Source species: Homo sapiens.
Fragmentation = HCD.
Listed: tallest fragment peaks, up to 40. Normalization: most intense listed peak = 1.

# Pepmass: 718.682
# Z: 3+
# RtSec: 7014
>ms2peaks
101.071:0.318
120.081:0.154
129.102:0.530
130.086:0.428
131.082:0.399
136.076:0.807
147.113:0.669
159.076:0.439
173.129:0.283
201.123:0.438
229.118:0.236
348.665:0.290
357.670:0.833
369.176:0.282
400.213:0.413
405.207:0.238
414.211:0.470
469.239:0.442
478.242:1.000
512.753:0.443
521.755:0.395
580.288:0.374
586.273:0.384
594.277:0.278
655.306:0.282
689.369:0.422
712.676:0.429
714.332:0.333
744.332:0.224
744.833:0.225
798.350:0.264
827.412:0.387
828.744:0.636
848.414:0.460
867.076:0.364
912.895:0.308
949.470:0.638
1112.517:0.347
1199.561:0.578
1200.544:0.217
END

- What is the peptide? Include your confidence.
  1. EYRHQIQSYTC(cam)EIDALK, probability 0.99

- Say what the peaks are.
  - imm Q, 101.071
- y1-H2O, 129.102
- y1-NH3, 130.086
- imm Y, 136.076
- y1, 147.113
- internal ID-CO, 201.123
- internal ID, 229.118
- b5-H2O 2+, 348.665
- b5 2+, 357.670
- b6-H2O 2+, 405.207
- b6 2+, 414.211
- b7-H2O 2+, 469.239
- b7 2+, 478.242
- b8-H2O 2+, 512.753
- b8 2+, 521.755
- b4, 586.273
- b9-H2O 2+, 594.277
- y11-H2O 2+, 655.306
- p-H2O 3+, 712.676
- b5, 714.332
- b12 2+, 798.350
- b6, 827.412
- y7, 848.414
- y8, 949.470
- y9, 1112.517
- y10, 1199.561

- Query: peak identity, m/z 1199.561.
  m/z 1199.561 represents y10, namely the last 10 residues (SYTCEIDALK), charge 1+.

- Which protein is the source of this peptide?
  Desmin (DES, P17661), residues 323 to 339.

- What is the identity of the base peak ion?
  The ion b7 2+ accounts for m/z 478.242: the first 7 residues (EYRHQIQ), charge 2+.